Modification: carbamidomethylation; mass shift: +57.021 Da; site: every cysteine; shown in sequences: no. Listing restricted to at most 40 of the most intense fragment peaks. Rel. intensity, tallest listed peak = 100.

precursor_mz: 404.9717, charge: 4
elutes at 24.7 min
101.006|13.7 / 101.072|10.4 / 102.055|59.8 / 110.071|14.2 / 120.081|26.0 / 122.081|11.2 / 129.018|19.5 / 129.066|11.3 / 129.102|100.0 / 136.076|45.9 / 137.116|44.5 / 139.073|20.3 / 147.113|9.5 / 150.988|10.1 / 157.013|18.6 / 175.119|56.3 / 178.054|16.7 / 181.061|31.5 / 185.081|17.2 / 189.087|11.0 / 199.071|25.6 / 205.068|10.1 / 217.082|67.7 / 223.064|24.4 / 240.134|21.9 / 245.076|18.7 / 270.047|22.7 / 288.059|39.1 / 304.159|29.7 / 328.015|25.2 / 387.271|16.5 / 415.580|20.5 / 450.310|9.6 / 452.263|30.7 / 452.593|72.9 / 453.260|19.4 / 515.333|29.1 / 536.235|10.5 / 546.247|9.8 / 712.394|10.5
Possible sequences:
1. DEQSEEKKKQLVR - confident, 99%
Modifications: none
Backbone bonds with an ion: 6 of 12
Protein match: Myosin-9 (MYH9, P35579)
Protein's organism: Homo sapiens
Fragment assignments:
| m/z | ion |
|---|---|
| 101.072 | imm. Q |
| 102.055 | imm. E |
| 175.119 | y1 |
| 217.082 | a2 |
| 245.076 | b2 |
| 387.271 | y3 |
| 415.580 | y10 3+ |
| 450.310 | y7 2+ |
| 515.333 | y4 |

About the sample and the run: Taxonomy: Homo sapiens. The sample: material: breast tumour tissue (FFPE) spiked with super-SILAC mix. Proteins were proteolysed with trypsin. The spectra were recorded with HCD fragmentation.